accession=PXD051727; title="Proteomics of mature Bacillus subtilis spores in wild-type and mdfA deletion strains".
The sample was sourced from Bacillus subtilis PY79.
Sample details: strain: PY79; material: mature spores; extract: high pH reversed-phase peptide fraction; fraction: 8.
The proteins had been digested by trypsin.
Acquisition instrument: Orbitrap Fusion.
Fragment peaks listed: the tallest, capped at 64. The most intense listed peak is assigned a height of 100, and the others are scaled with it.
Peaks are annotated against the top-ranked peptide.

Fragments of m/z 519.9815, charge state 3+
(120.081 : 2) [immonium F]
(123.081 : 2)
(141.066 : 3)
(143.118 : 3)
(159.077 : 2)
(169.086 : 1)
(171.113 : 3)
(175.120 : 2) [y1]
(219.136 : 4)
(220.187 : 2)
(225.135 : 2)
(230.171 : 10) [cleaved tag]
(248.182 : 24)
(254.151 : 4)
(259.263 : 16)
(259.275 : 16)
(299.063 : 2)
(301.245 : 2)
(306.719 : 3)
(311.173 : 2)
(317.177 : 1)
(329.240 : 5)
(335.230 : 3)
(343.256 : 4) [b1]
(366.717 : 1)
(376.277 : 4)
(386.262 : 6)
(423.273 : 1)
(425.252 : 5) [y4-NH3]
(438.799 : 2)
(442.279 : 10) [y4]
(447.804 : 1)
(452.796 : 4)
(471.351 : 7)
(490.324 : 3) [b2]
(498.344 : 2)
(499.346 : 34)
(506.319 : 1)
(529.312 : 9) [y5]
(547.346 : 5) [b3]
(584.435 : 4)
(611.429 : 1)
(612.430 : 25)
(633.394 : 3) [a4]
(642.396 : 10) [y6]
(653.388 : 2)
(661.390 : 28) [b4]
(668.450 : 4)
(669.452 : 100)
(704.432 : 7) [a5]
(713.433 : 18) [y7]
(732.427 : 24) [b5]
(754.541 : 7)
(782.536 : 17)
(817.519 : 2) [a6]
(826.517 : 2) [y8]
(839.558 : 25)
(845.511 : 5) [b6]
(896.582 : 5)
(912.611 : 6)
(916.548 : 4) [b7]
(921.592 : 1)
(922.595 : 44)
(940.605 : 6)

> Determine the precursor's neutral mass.
1556.923 Da; that is (m/z − 1.00728) times 3.

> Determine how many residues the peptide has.
A total of 13 residues.

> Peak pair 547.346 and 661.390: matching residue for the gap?
For a gap of 114.044, the match is asparagine (N), with residue mass 114.043.

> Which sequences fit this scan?
[TMT6plex]-LFGNALALSPGLR - 0.99

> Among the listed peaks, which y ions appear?
y1, y4, y5, y6, y7 and y8.